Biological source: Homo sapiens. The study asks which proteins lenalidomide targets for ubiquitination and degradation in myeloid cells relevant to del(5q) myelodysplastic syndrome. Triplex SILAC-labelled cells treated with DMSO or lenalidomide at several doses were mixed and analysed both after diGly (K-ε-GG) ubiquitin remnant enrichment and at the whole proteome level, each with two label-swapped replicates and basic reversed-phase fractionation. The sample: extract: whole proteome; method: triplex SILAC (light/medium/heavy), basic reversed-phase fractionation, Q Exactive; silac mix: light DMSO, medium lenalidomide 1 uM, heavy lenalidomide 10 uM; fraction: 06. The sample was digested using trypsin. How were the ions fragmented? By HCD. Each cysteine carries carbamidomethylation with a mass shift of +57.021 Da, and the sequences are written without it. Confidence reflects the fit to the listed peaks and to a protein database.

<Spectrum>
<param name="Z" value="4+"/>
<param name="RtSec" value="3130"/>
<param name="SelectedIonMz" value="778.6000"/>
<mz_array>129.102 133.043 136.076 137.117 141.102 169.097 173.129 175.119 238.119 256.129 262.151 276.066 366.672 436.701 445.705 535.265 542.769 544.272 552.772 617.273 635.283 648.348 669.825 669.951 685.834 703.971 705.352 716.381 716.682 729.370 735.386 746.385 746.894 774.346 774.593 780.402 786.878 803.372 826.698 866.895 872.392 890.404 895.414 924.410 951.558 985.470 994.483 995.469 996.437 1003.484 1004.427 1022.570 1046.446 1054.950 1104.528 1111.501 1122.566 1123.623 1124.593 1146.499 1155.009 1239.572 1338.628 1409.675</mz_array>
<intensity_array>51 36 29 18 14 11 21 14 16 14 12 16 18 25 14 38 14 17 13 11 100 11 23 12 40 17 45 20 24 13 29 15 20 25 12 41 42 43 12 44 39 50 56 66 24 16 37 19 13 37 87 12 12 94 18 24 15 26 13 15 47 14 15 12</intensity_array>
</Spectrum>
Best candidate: KTASSCPASLTCDCYATDKVCSICLSR [0.99]
Modifications: only the fixed ones
Calculated mass: 3110.3599 Da
Precursor mass error: +3.5 ppm
Share of listed intensity explained: 74%
Bonds covered: 19 of 26
Protein: Cell division cycle 7-related protein kinase (CDC7, O00311)
Taxon: Homo sapiens
Observed mass: 3110.371 Da
Ion assignments:
| m/z | ion |
|---|---|
| 133.043 | Imm-C(cam) |
| 136.076 | Imm-Y |
| 141.102 | PA-CO internal |
| 169.097 | PA internal |
| 175.119 | y(1) |
| 238.119 | PAS-H2O internal |
| 256.129 | PAS internal |
| 262.151 | y(2) |
| 276.066 | CD internal |
| 366.672 | b(7)²⁺ |
| 436.701 | b(9)-H2O²⁺ |
| 445.705 | b(9)²⁺ |
| 535.265 | y(4) |
| 552.772 | b(11)²⁺ |
| 617.273 | b(6)-H2O |
| 635.283 | b(6) |
| 648.348 | y(5) |
| 669.825 | y(11)²⁺ |
| 669.951 | y(16)³⁺ |
| 705.352 | y(12)²⁺ |
| 735.386 | y(6) |
| 774.346 | prec-NH3⁴⁺ |
| 774.593 | prec-NH3⁴⁺ iso1 |
| 786.878 | y(13)²⁺ |
| 803.372 | b(8) |
| 866.895 | y(14)²⁺ |
| 872.392 | b(9)-H2O |
| 890.404 | b(9) |
| 895.414 | y(7) |
| 924.410 | y(15)²⁺ |
| 985.470 | b(10)-H2O |
| 994.483 | y(8) |
| 1003.484 | b(10) |
| 1004.427 | y(16)²⁺ |
| 1046.446 | y(17)-NH3²⁺ |
| 1054.950 | y(17)²⁺ |
| 1104.528 | b(11) |
| 1111.501 | y(18)²⁺ |
| 1122.566 | y(9) |
| 1146.499 | y(19)-NH3²⁺ |
| 1155.009 | y(19)²⁺ |
| 1409.675 | y(12) |